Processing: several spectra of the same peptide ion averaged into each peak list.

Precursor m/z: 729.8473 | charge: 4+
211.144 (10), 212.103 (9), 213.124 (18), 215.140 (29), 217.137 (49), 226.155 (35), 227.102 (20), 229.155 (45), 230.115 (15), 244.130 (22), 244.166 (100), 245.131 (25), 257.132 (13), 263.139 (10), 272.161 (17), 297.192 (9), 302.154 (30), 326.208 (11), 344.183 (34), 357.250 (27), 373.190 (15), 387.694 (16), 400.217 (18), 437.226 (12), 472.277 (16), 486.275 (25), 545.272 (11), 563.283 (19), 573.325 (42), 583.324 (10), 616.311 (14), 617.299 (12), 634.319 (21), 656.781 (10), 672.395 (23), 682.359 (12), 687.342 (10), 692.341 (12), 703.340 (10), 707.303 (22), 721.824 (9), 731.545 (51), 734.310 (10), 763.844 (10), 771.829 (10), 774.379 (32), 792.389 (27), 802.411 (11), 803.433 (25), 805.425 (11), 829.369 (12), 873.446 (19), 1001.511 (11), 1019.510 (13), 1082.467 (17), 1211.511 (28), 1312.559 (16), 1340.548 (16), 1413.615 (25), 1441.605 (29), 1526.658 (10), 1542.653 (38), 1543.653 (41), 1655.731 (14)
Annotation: internal-AAS-H2O (212.103), internal-AAS (230.115), a3 (244.166), b3 (272.161), internal-GLM (302.154), internal-AGLM (373.190), b4 (400.217), b5-H2O (545.272), b5 (563.283), b6-H2O (616.311), b6-NH3 (617.299), b6 (634.319), b7-H2O (687.342), b8-H2O (774.379), b8 (792.389), b9-H2O (873.446), b11-H2O (1001.511), b11 (1019.510)
Suggested sequence: SALQYAASVAGLMITTEC(+57.02)M(+15.99)VTDLPKN(+0.98)D
Posterior probability: 40%
Competing matches: SALQYAASVAGLM(+15.99)ITTEC(+57.02)MVTDLPKN(+0.98)D 20%

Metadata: Sample: Escherichia coli. MS/MS fragmentation: HCD.